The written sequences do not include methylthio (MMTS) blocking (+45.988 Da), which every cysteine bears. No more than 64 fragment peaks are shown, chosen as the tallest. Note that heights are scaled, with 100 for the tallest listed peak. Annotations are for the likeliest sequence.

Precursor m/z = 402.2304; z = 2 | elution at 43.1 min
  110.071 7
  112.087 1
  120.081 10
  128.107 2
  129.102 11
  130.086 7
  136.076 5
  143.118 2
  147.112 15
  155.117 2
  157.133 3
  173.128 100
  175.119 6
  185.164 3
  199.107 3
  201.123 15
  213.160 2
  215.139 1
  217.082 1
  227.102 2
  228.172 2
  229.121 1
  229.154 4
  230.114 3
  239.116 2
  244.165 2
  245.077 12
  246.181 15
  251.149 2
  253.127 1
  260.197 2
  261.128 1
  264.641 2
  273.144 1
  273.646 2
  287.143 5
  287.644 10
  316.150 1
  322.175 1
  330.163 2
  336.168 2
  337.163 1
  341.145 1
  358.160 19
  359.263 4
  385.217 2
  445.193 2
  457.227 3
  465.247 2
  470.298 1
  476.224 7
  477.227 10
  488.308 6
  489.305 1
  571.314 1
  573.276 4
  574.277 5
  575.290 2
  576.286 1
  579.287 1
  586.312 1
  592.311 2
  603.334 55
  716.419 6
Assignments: [(147.112, "y1"), (260.197, "y2"), (359.263, "y3"), (488.308, "y4"), (603.334, "y5"), (716.419, "y6"), (201.123, "b2"), (316.150, "b3"), (445.193, "b4"), (129.102, "y1-H2O"), (130.086, "y1-NH3"), (470.298, "y4-H2O"), (586.312, "y5-NH3"), (173.128, "a2"), (185.164, "internal VI-CO"), (213.160, "internal VI"), (217.082, "internal DE-CO"), (245.077, "internal DE"), (358.160, "internal IDE"), (457.227, "internal IDEV")]
Proposed peptides:
* SIDEVIK 99%
Mods: none
Calculated mass: 802.4436 Da
Precursor error: +3.2 ppm
Intensity explained: 65%
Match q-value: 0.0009
Precursor neutral mass: 802.446 Da
Residues whose order the peaks leave open: none

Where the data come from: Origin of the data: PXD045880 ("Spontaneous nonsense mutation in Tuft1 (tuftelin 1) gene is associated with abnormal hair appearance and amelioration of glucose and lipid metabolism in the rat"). The sample analysed here came from Rattus norvegicus. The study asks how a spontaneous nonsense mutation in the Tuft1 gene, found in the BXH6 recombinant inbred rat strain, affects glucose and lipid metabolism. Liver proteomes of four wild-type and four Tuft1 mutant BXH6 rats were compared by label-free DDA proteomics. Experimental condition: strain: BXH6 recombinant inbred; material: liver; genotype: wild type. The sample was digested using trypsin. Mass spectrometer: Orbitrap Exploris 480. Fragmentation method: HCD.